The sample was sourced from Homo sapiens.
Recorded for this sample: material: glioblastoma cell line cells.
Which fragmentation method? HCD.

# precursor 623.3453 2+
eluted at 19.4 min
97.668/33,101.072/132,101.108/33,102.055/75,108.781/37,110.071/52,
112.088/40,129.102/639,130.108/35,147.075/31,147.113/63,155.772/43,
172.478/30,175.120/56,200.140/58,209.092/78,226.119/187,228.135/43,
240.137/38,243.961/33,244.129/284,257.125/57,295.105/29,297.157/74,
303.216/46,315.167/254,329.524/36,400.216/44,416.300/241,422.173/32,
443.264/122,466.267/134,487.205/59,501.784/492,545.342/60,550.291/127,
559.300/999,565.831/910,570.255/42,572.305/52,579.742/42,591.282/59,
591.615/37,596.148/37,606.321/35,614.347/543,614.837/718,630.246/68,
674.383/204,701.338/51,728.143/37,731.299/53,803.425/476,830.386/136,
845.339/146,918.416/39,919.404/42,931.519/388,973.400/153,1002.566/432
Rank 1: DKAKEEELRK (prob. 0.99)
Elemental formula: C52H92N16O19
Theoretical neutral mass: 1244.6725 Da
Precursor mass error: +2.9 ppm
Cleavages seen: 9 of 9
Order not shown by the fragments: none
Fragment assignments: 147.113 y1 +K | 303.216 y2 +R | 416.300 y3 +L | 545.342 y4 +E | 674.383 y5 +E | 803.425 y6 +E | 931.519 y7 +K | 466.267 y7(2+) | 1002.566 y8 +A | 501.784 y8(2+) | 565.831 y9(2+) +K | 244.129 b2 +DK | 315.167 b3 +A | 443.264 b4 +K | 572.305 b5 +E | 701.338 b6 +E | 830.386 b7 +E | 550.291 b9(2+) +LR | 129.102 y1-H2O | 226.119 b2-H2O | 297.157 b3-H2O | 614.347 precursor-H2O(2+) | 614.837 precursor-NH3(2+) | 200.140 KA internal | 101.108 imm. K | 102.055 imm. E | 112.088 imm. R-NH3 | 130.108 y1-H2O iso1